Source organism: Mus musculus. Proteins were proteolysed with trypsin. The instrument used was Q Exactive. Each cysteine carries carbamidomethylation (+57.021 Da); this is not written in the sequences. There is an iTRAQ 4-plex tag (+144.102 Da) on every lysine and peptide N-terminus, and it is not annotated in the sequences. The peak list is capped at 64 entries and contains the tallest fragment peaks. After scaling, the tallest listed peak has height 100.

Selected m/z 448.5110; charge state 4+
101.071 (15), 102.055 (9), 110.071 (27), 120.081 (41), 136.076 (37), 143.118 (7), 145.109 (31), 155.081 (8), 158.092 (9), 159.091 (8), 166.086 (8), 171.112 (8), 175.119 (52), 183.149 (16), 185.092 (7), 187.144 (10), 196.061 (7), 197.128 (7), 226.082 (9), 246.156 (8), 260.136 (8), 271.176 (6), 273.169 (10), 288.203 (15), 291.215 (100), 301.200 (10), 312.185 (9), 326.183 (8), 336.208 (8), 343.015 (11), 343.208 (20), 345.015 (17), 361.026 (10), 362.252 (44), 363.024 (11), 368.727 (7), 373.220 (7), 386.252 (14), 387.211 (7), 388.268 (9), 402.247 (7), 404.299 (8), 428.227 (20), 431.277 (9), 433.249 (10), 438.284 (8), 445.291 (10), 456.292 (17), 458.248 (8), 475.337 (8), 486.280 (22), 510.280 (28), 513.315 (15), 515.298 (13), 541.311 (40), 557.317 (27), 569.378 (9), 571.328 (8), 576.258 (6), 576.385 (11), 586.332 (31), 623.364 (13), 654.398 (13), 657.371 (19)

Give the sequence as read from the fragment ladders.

In neutral form, the 4+ precursor at m/z 448.5110 has a mass of 1790.015 Da.

From the C-terminus, the y series, with water plus one proton (19.018) as its origin:
y1 175.119: +156.101 = R
y2 246.156: +71.037 = A
y3 343.208: +97.052 = P
y4 456.292: +113.084 = L/I
y5 569.378: +113.086 = L/I
Remainder from the last y ion to MH+: 1221.64 = an unassigned stretch

Reading from the N-terminal end, the b series starts at a proton (1.007):
b1 260.136: +259.129 = D with the terminal +144.10
b2 373.220: +113.084 = L/I
b3 510.280: +137.060 = H
b4 623.364: +113.084 = L/I

Joining the ladders at b 623.364 and y 569.378: 599.29 = an unassigned stretch

The steps fix DLHL{599.29}LLPAR, where a mass stands for residues that they leave open. Read L as L or I.

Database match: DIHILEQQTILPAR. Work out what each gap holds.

599.29 = LEQQT (calculated 599.291)
Peptide mass: 1790.017 Da (calculated).

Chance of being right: 99%
Peaks accounted for: {"175.119": "y1", "145.109": "tag ion", "510.280": "b3", "110.071": "immonium H", "343.208": "y3", "456.292": "y4", "101.071": "immonium Q", "623.364": "b4", "433.249": "b6++", "312.185": "b4++", "102.055": "immonium E", "569.378": "y5", "158.092": "y1-NH3", "438.284": "y4-H2O", "326.183": "y3-NH3", "246.156": "y2", "260.136": "b1", "373.220": "b2", "368.727": "b5++"}